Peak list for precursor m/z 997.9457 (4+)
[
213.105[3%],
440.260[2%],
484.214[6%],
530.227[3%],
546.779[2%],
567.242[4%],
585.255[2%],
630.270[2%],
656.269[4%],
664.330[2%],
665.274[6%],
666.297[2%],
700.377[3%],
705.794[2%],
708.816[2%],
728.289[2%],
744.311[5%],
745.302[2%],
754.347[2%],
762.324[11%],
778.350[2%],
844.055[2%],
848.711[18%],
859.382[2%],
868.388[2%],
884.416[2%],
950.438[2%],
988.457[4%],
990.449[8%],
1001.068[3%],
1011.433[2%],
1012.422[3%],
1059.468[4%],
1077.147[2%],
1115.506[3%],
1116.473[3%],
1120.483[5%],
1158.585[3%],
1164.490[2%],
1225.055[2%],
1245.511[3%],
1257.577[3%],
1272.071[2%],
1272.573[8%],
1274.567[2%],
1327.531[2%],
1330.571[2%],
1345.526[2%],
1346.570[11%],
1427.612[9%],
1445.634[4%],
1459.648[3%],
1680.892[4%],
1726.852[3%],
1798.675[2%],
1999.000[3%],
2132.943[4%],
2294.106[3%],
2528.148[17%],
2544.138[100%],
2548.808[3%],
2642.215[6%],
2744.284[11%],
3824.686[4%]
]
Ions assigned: 630.270 (b5-H2O); 744.311 (b6-H2O); 745.302 (b6-NH3); 762.324 (b6); 778.350 (y21^3); 848.711 (y24^3); 859.382 (b7); 884.416 (y7-H2O); 1059.468 (b9); 1116.473 (b10); 1245.511 (b11); 1272.573 (y24^2); 1346.570 (b12); 1427.612 (b13-H2O); 1445.634 (b13); 1459.648 (y12); 2544.138 (y24); 2744.284 (y26)
Proposed sequence: WM(+15.99)QVSNPEAGETVPGGQAQTGASTESGRQEW(+31.99)SSTHPR (confidence 20%); W(+15.99)MQVSNPEAGETVPGGQAQTGASTESGRQEW(+31.99)SSTHPR (confidence 10%)
The fragments leave the site open.
Measured neutral mass: 3987.754 Da

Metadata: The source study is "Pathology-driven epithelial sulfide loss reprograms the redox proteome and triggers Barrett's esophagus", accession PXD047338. Derived from Homo sapiens. Sample conditions: material: esophageal biopsy. Proteolysis: trypsin. Which instrument? timsTOF Pro 2.